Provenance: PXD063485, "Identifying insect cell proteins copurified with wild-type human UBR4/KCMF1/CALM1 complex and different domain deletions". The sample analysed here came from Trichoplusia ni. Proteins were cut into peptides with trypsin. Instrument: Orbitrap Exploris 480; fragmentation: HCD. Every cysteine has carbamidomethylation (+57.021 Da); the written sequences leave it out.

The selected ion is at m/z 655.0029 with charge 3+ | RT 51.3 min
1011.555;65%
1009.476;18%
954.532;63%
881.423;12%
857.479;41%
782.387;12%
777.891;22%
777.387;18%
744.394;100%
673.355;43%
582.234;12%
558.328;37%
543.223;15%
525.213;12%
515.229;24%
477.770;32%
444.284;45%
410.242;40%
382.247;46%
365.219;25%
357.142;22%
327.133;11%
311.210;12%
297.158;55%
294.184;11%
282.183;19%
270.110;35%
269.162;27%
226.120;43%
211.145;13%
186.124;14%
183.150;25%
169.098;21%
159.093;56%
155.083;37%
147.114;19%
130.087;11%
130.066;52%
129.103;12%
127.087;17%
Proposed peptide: AGPALPGDSWGPLADNPTVK
Conf.: secure
Competing matches: n/a
Theoretical neutral mass: 1961.9847 Da; Explained intensity: 84%; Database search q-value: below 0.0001; Protein's organism: Trichoplusia ni; Observed mass: 1961.987 Da
Peak assignments:
| m/z | ion |
|---|---|
| 744.39 | y7 |
| 1011.56 | y10 |
| 954.53 | y9 |
| 159.09 | immonium W |
| 297.16 | b4 |
| 382.25 | a5 |
| 444.28 | y4 |
| 226.12 | b3 |
| 673.36 | y6 |
| 857.48 | y8 |
| 410.24 | b5 |
| 558.33 | y5 |
| 155.08 | GP internal |
| 270.11 | PGD internal |
| 477.77 | y9²⁺ |
| 269.16 | a4 |
| 183.15 | LP-CO internal |
| 777.89 | y15²⁺+i |
| 357.14 | PGDS internal |
| 169.10 | PA internal |
| 282.18 | PAL internal |
| 147.11 | y1 |
| 777.39 | y15²⁺ |
| 1009.48 | b11 |
| 127.09 | GP-CO internal |
| 543.22 | PGDSW internal |
| 211.15 | LP internal |
| 129.10 | y1-H2O |
| 327.13 | DNP internal |
| 130.09 | y1-NH3 |